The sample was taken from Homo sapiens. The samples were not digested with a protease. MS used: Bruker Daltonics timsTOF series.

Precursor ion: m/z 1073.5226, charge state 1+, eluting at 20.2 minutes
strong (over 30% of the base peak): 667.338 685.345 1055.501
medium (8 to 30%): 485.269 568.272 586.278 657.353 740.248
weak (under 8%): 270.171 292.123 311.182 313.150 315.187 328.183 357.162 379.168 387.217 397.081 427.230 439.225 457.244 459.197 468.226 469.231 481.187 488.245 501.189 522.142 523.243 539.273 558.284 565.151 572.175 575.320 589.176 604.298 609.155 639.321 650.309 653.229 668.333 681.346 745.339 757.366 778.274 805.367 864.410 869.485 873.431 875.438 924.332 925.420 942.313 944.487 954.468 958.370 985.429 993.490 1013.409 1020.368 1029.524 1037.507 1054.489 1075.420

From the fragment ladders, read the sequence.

The precursor is at m/z 1073.5226, its charge is 1+, and its neutral mass is 1072.515 Da.

y series (read from the C-terminus; start 19.018, water plus a proton):
y2 292.123: +273.105 = possibly S + W (order not shown)
y4 488.245: +196.122 = possibly P + V (order not shown)
y6 745.339: +257.094 = possibly E + Q (order not shown)
y7 873.431: +128.092 = K
y8 944.487: +71.056 = A
Last y ion to whole peptide (MH+): 129.04 = E

b series | from N-terminus | start H+ (1.007):
b? 457.244: +456.237 = a gap (residues unknown)
b? 586.278: +129.034 = E
b? 685.345: +99.067 = V
Step from the final b ion to the whole peptide (MH+ - H2O): 370.17 = a gap (residues unknown)

Across the two ladders, b 457.244 to the complement of y 745.339: 128.05 = Q
Across the two ladders, b 685.345 to the complement of y 292.123: 97.06 = P

Partial sequence: EAKQEVP[273.105].

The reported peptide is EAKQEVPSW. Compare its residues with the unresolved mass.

273.105 = SW (calculated 273.111)
Total: 1072.519 Da calculated, 1072.515 Da from the precursor.

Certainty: high
Annotation: y2 = 292.123, y4 = 488.245, y6 = 745.339, y7 = 873.431, y8 = 944.487, b4 = 457.244, b5 = 586.278, b6 = 685.345, b4-H2O = 439.225, b5-H2O = 568.272, b6-H2O = 667.338, b6-NH3 = 668.333, a5 = 558.284, a6 = 657.353, precursor-H2O = 1055.501, KQEV internal = 485.269